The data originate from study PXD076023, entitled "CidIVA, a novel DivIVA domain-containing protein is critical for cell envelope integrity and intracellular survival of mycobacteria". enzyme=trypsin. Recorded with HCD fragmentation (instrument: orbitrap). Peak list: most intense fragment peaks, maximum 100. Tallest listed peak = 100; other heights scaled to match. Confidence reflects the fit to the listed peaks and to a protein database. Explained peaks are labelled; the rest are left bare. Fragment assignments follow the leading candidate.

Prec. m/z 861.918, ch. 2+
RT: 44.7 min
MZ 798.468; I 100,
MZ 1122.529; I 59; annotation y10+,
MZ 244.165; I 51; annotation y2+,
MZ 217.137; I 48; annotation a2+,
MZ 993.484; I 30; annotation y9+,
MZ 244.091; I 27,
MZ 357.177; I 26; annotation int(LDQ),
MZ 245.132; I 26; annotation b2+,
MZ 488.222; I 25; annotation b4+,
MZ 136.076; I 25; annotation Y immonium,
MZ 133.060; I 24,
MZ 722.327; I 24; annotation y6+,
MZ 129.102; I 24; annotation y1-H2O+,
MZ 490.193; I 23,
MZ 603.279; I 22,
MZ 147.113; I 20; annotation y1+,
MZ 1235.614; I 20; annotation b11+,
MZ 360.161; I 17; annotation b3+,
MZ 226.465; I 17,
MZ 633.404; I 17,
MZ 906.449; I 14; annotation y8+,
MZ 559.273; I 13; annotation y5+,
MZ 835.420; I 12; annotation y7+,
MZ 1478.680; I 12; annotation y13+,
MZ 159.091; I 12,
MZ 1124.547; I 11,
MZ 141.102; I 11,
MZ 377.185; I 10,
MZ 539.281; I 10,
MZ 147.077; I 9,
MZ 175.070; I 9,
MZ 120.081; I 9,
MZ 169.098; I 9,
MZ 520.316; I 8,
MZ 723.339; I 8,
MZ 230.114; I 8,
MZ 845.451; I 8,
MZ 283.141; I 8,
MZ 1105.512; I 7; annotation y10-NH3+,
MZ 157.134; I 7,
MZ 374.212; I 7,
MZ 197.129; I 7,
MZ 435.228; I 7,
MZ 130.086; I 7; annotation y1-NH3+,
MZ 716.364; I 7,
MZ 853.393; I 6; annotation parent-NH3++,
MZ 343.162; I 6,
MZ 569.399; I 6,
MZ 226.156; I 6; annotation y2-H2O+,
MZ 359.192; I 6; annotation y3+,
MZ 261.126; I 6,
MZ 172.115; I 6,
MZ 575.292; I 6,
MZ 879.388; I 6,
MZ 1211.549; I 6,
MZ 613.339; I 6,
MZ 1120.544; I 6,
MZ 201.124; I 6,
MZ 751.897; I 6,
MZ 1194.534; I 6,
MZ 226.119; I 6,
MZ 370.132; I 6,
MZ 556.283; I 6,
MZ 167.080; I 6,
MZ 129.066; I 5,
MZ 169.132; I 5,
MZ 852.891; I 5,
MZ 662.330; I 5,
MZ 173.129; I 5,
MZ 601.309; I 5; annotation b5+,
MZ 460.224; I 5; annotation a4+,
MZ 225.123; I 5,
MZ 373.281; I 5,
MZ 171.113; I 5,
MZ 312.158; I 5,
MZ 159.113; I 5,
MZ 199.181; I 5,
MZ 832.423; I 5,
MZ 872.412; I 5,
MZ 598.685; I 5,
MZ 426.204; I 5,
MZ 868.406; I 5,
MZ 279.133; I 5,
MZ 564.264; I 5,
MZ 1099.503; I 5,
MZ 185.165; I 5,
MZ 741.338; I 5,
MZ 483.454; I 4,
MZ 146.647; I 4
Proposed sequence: MLDQIESALYAEDPK
Confidence: 99%
Modifications: none
Formula: C75H119N17O27S
Calculated monoisotopic mass: 1721.8182 Da
Share of listed intensity explained: 45%
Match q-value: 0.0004
Neutral mass: 1721.821 Da
Order not shown by the fragments: M1-L2